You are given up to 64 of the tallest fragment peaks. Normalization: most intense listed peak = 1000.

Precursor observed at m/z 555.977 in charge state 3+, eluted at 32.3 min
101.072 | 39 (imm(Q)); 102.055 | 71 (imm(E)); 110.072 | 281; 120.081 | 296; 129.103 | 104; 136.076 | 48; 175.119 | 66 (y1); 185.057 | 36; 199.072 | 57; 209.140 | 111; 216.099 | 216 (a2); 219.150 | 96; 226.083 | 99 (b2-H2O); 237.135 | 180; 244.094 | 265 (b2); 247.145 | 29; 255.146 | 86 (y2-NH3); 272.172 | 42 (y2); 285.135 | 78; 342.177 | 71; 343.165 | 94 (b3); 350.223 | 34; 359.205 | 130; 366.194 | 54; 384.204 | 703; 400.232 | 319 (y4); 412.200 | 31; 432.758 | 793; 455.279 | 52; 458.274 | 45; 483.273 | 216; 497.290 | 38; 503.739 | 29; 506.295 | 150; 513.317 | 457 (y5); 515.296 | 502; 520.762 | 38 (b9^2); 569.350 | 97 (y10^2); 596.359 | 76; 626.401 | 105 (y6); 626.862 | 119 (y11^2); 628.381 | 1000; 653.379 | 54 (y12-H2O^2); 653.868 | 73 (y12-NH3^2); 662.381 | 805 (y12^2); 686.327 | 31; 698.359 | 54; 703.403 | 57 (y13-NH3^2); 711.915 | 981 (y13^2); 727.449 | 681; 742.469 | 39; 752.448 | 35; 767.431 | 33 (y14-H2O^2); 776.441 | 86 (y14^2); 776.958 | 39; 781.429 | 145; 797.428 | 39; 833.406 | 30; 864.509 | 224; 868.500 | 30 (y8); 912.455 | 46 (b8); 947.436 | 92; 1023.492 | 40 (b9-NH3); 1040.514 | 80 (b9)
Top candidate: NEVADRLNQILGAPR, probability 0.99
Mods: none | Formula: C70H120N24O23 | Calculated monoisotopic mass: 1664.8958 Da | Cleavages seen: 12 of 14 | Source protein: Flagellar protein FliL (DVU_0047, Q72G16) | Organism: Nitratidesulfovibrio vulgaris | Neutral mass: 1664.909 Da

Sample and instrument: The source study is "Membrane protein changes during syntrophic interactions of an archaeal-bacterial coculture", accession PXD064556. The study covers Nitratidesulfovibrio vulgaris str. Hildenborough and Methanococcus maripaludis S2. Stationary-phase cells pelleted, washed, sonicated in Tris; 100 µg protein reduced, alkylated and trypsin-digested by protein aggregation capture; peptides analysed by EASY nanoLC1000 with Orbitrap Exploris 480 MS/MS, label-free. Enzyme used for proteolysis: trypsin. MS2 spectra: HCD, acquired on Orbitrap Exploris 480.